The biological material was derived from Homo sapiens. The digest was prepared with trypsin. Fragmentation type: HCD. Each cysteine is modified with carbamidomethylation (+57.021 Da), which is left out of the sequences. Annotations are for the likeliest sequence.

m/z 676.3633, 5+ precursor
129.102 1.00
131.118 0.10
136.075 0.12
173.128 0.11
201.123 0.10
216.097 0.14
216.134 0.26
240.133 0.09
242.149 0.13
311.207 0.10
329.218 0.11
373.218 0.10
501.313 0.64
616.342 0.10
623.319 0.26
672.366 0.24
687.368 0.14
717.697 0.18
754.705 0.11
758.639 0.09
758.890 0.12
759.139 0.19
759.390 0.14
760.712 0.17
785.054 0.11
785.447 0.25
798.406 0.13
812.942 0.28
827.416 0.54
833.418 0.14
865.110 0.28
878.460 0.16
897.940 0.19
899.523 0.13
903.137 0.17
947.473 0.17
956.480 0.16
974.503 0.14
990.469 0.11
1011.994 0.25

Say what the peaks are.
501.313 y4 | 616.342 y5 | 623.319 y10++ | 687.368 y11++ | 833.418 y13++ | 897.940 y14++ | 947.473 y15++ | 1011.994 y16++ | 717.697 y17+++ | 760.712 y18+++ | 798.406 y19+++ | 827.416 y20+++ | 865.110 y21+++ | 974.503 y24+++ | 216.134 b2 | 329.218 b3 | 672.366 b6 | 785.447 b7 | 129.102 y1-H2O | 311.207 b3-H2O | 173.128 internal LS-CO | 201.123 internal LS | 216.097 internal QS | 242.149 internal LQ | 136.075 immonium Y

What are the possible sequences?
1) SKLQSQLLSLEKEVEEYKNFRPDDPTRK	0.99

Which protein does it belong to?
Dynamin-2 (DNM2, P50570), residues 298 to 325.

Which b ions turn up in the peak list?
b2, b3, b6 and b7.

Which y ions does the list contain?
y4, y5, y10, y11, y13, y14, y15, y16, y17, y18, y19, y20, y21 and y24.